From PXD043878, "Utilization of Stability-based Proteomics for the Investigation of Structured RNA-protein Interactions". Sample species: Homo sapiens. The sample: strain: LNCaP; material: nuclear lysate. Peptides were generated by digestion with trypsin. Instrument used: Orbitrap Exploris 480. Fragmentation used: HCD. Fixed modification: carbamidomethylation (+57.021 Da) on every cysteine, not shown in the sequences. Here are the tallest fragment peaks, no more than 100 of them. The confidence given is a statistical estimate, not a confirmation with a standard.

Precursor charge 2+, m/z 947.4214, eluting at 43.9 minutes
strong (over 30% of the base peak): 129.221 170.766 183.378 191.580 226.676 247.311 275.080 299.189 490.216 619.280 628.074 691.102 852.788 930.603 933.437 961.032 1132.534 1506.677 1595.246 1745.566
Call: NCLGTSEAQSNLSGGENR
Assignment confidence: 0.90
Other possibilities: none
PTMs: only the fixed ones | Formula: C72H120N26O32S | Calculated monoisotopic mass: 1892.8283 Da | Cleavages seen: 5 of 17 | Protein's organism: Homo sapiens
Labelled peaks: 275.080 b2; 619.280 y6; 933.437 y9; 1132.534 y11; 1506.677 y15